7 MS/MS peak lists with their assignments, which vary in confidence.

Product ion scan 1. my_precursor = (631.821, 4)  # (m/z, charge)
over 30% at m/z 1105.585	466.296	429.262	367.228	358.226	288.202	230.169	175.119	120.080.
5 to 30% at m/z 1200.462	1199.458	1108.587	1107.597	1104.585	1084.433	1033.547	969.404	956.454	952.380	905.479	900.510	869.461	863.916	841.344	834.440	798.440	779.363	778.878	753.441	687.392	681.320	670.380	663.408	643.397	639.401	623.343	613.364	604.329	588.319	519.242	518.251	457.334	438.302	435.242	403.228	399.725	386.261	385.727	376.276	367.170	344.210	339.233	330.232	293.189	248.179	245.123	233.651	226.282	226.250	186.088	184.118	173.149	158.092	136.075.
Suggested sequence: (tmt)-HVFGQAVK(tmt)N(deam)DQC(cam)YDDIR
Match probability: 0.99
Alternative assignments: none found
Matched peaks: 120.080 is Imm-F; 136.075 is Imm-Y; 158.092 is y1-NH3; 175.119 is y1; 184.118 is b1(2+); 186.088 is int. GQ; 230.169 is intact tag; 233.651 is b2(2+); 288.202 is y2; 339.233 is a1; 367.228 is b1; 399.725 is b5(2+); 403.228 is y3; 435.242 is b6(2+); 438.302 is a2; 457.334 is int. VK(tmt); 466.296 is b2; 518.251 is y4; 588.319 is int. K(tmt)N(deam)D; 613.364 is b3; 643.397 is int. AVK(tmt)N(deam); 663.408 is b8(2+); 670.380 is b4; 681.320 is y5; 798.440 is b5; 841.344 is y6; 863.916 is y12(2+); 952.380 is y7-NH3; 956.454 is y14(2+); 969.404 is y7; 1084.433 is y8; 1199.458 is y9; 1200.462 is y9 iso1

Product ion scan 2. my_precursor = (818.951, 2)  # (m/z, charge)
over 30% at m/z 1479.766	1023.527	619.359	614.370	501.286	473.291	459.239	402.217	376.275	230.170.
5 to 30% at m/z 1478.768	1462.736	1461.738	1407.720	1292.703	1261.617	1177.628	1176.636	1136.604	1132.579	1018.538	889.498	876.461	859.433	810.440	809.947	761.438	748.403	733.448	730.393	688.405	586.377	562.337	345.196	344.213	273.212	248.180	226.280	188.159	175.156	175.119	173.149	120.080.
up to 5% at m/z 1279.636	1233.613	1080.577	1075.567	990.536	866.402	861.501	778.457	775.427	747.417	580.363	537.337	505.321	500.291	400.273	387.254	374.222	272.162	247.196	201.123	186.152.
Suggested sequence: (tmt)-N(deam)GVIFQEGGEK(tmt)
Match probability: 0.99
Alternative assignments: none found
Matched peaks: 120.080 is Imm-F; 230.170 is intact tag; 345.196 is b1; 374.222 is a2; 376.275 is y1; 402.217 is b2; 473.291 is a3; 501.286 is b3; 505.321 is y2; 562.337 is y3; 586.377 is a4; 614.370 is b4; 619.359 is y4; 730.393 is y5-H2O; 733.448 is a5; 748.403 is y5; 761.438 is b5; 809.947 is p-H2O(2+); 810.440 is p-NH3(2+); 859.433 is y6-NH3; 861.501 is a6; 876.461 is y6; 889.498 is b6; 990.536 is a7; 1018.538 is b7; 1023.527 is y7; 1075.567 is b8; 1132.579 is b9; 1136.604 is y8; 1261.617 is b10; 1292.703 is y10

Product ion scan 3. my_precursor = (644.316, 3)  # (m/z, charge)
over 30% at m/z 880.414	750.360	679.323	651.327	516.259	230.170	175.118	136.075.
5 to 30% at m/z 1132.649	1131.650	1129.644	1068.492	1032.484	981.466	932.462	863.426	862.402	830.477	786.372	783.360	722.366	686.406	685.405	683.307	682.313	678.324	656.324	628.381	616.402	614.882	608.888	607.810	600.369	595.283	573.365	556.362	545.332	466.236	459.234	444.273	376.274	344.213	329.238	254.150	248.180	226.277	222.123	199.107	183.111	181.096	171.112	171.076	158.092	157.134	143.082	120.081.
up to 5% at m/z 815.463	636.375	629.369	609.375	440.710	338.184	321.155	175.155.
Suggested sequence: (tmt)-NN(deam)GYAISTPTSEQYR
Match probability: 0.98
Alternative assignments: none found
Matched peaks: 136.075 is Imm-Y; 158.092 is y1-NH3; 171.112 is int. TP-CO; 175.118 is y1; 181.096 is int. TP-H2O; 199.107 is int. TP; 230.170 is intact tag; 321.155 is y2-NH3; 338.184 is y2; 344.213 is b1; 440.710 is y7(2+); 459.234 is b2; 466.236 is y3; 516.259 is b3; 595.283 is y4; 651.327 is a4; 679.323 is b4; 682.313 is y5; 722.366 is a5; 750.360 is b5; 783.360 is y6; 862.402 is y7-H2O; 880.414 is y7; 932.462 is b7-H2O; 981.466 is y8; 1068.492 is y9

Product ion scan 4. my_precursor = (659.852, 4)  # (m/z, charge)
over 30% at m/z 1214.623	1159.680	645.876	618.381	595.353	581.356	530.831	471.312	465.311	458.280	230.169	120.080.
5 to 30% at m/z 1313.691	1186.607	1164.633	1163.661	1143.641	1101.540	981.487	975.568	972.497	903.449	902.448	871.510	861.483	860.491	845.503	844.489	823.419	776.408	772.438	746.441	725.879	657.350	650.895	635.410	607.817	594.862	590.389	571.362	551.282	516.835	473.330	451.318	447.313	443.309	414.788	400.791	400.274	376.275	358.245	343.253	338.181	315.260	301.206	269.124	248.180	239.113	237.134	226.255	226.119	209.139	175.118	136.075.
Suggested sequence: (tmt)-AVAFQNPQTHVIENLH(cam)AAAYR
Match probability: 0.70
Alternative assignments: something else, 0.30
Matched peaks: 120.080 is Imm-F; 136.075 is Imm-Y; 175.118 is y1; 230.169 is intact tag; 301.206 is b1; 338.181 is y2; 400.274 is b2; 471.312 is b3; 590.389 is a4; 607.817 is y10(2+); 618.381 is b4; 657.350 is y11(2+); 725.879 is y12(2+); 746.441 is b5; 776.408 is y13(2+); 972.497 is y8; 1101.540 is y9; 1214.623 is y10; 1313.691 is y11

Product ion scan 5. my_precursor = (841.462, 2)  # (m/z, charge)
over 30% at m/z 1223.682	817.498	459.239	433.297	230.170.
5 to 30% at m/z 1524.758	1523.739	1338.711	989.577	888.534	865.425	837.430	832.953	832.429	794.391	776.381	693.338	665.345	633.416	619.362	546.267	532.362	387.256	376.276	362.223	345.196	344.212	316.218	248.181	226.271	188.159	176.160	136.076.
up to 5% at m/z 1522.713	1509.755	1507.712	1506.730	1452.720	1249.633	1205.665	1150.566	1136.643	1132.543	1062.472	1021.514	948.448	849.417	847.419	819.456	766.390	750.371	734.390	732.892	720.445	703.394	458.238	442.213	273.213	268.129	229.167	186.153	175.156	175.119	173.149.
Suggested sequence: (tmt)-NN(deam)SFTAPSTVGK(tmt)
Match probability: 0.98
Alternative assignments: none found
Matched peaks: 230.170 is intact tag; 316.218 is a1; 344.212 is b1; 376.276 is y1; 433.297 is y2; 442.213 is b2-NH3; 459.239 is b2; 532.362 is y3; 546.267 is b3; 633.416 is y4; 665.345 is a4; 693.338 is b4; 720.445 is y5; 766.390 is a5; 776.381 is b5-H2O; 794.391 is b5; 817.498 is y6; 832.953 is p-NH3(2+); 837.430 is a6; 847.419 is b6-H2O; 865.425 is b6; 888.534 is y7; 989.577 is y8; 1132.543 is b9-H2O; 1136.643 is y9; 1150.566 is b9; 1205.665 is y10-H2O; 1223.682 is y10; 1249.633 is b10; 1338.711 is y11

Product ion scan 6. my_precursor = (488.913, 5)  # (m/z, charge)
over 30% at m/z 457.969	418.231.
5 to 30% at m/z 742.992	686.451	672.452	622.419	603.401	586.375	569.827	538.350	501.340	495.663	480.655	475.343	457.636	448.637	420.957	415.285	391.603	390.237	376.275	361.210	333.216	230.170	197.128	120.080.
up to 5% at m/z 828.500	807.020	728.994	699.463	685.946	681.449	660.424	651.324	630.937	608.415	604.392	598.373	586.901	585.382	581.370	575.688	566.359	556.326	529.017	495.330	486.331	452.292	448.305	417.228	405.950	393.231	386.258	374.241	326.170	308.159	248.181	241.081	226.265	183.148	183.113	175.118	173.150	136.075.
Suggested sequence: unidentified

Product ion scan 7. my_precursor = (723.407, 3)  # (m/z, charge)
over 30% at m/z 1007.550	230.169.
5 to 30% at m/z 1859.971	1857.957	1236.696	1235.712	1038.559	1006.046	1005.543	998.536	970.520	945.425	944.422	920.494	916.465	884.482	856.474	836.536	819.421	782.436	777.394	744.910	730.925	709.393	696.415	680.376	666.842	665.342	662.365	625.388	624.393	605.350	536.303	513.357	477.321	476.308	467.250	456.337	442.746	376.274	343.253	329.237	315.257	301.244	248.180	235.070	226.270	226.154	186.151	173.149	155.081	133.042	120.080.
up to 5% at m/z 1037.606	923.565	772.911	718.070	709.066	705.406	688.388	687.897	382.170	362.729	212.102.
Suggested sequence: (tmt)-VFEGN(deam)RPTNSIVFTK(tmt)
Match probability: 0.99
Alternative assignments: none found
Matched peaks: 120.080 is Imm-F; 230.169 is intact tag; 301.244 is a1; 329.237 is b1; 376.274 is y1; 467.250 is b6(2+); 476.308 is b2; 477.321 is y2; 605.350 is b3; 624.393 is y3; 662.365 is b4; 666.842 is b10(2+); 687.897 is y10-NH3(2+); 696.415 is y10(2+); 744.910 is y11-H2O(2+); 772.911 is b12(2+); 777.394 is b5; 782.436 is y12(2+); 836.536 is y5; 916.465 is b6-NH3; 920.494 is y14(2+); 923.565 is y6; 1037.606 is y7; 1235.712 is y9

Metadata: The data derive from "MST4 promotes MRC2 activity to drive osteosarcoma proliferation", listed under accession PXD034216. Taxon: Homo sapiens. Recorded for this sample: strain: SaOS-2; material: osteosarcoma cells; tmt mix: MST4 overexpression and empty vector control, three replicates each. The proteins were cleaved with trypsin. Which instrument and fragmentation? Orbitrap Fusion and HCD.